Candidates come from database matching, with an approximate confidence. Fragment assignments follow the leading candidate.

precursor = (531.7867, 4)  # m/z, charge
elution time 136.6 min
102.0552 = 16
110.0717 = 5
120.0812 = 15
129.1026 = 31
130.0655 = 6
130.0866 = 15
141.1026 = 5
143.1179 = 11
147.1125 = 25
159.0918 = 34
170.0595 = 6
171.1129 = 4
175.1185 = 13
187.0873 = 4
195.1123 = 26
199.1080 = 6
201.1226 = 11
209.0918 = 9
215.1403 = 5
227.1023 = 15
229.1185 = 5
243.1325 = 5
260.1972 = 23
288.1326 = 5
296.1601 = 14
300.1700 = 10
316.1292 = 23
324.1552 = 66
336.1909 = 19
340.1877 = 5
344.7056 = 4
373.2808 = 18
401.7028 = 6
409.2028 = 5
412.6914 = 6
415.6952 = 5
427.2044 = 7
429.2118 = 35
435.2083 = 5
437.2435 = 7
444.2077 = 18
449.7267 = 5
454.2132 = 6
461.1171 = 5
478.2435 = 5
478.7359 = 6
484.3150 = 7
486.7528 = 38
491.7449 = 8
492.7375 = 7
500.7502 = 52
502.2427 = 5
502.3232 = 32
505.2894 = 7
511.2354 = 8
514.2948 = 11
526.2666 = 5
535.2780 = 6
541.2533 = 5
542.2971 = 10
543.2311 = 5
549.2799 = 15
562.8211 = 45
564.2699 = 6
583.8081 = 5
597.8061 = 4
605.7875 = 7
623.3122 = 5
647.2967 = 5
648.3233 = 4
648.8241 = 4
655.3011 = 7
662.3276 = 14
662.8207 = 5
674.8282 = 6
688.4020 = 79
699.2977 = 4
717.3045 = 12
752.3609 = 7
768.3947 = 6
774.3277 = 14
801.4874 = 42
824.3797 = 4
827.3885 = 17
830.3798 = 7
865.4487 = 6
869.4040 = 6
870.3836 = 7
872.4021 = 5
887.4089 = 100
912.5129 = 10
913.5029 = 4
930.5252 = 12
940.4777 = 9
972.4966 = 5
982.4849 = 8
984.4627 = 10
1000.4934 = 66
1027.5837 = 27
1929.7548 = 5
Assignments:
ion	m/z
y1 +K	147.1125
y2 +L	260.1972
y3 +L	373.2808
y4 +E	502.3232
y5 +W	688.4020
y5^2+	344.7056
y6 +I	801.4874
y7 +E	930.5252
y8 +P	1027.5837
y8^2+	514.2948
y9^2+ +P	562.8211
b2^2+ +KK	129.1026
b6	717.3045
b7 +L	830.3798
b7^2+	415.6952
b8 +G	887.4089
b8^2+	444.2077
b9 +I	1000.4934
b9^2+	500.7502
b10^2+ +P	549.2799
b11^2+ +P	597.8061
b12^2+ +E	662.3276
y1-NH3	130.0866
y4-H2O	484.3150
y5-NH3^2+	336.1909
y7-H2O	912.5129
y7-NH3	913.5029
y8-H2O^2+	505.2894
b6-H2O	699.2977
b8-H2O	869.4040
b8-NH3	870.3836
b8-H2O^2+	435.2083
b9-H2O	982.4849
b9-H2O^2+	491.7449
a9	972.4966
int(LG-CO)	143.1179
int(LG)	171.1129
int(PP)	195.1123
int(PE-CO)	199.1080
int(DL-CO)	201.1226
int(PE-H2O)	209.0918
int(EI-CO)	215.1403
int(PE)	227.1023
int(DL)	229.1185
int(EI)	243.1325
int(WE-CO)	288.1326
int(IW)	300.1700
int(WE)	316.1292
int(PPE)	324.1552
int(PEI)	340.1877
int(EIW)	429.2118
int(DDDD)	461.1171
int(PEIW)	526.2666
int(IWEL)	542.2971
int(PPEIWE)	752.3609
int(PEIWEL)	768.3947
immonium E	102.0552
immonium W	159.0918
Putative IDs:
- KKDDDDLGIPPEIWELLK: 99%
Modified residues: none
Precursor error: +1.2 ppm
Intensity explained: 77%
Cleavages seen: 13 of 17
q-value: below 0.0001
Protein's organism: Mus musculus
Order not shown by the fragments: none

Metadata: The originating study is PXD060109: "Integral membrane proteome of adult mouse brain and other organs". The sample is from Mus musculus. Recorded for this sample: genotype: wild type; material: skeletal muscle; extract: integral membrane fraction (carbonate-extracted); time: adult. Protease: trypsin.